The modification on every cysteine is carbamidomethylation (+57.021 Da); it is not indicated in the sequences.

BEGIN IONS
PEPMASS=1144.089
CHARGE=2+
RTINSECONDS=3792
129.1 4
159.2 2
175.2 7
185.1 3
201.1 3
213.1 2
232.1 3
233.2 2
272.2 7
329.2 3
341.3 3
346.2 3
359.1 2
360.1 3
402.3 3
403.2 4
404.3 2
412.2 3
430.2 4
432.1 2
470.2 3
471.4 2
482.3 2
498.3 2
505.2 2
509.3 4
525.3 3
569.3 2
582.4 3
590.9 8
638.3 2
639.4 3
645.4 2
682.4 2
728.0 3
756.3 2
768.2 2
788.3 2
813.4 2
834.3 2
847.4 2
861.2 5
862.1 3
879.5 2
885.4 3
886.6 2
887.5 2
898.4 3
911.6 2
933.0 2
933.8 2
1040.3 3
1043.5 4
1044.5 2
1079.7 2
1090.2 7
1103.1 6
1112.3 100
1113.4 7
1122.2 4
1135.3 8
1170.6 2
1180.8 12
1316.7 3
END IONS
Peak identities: y11 at 1180.8 | y11^2+ at 590.9 | y1 at 175.2 | y2 at 272.2 | b5 at 430.2 | a5 at 402.3 | b6-18 at 525.3 | b5-18 at 412.2 | y10 at 1079.7 | b4 at 359.1 | b2 at 159.2 | b9 at 834.3 | y5-17 at 569.3 | y4-17 at 482.3 | y6-17 at 682.4
Best candidate: TGAEALGSM(+15.99)GTDTPIAVLSARPR (90%)
Calculated monoisotopic mass: 2286.1638 Da; Cleavages seen: 8 of 22; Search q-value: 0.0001; Order taken from the database: T1-G2, A3-E4, L6-M9, G10-D12, P14-R21

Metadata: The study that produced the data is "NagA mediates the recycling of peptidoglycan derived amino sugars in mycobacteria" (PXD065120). Derived from Mycolicibacterium smegmatis. Experimental condition: material: whole cells; medium: Middlebrook 7H9; time: mid-exponential phase (OD600 0.8); genotype: nagA deletion mutant. Digestion of the proteins employed trypsin. The instrument was Orbitrap Fusion. Low-resolution MS/MS; allow 0.5 m/z on fragment masses.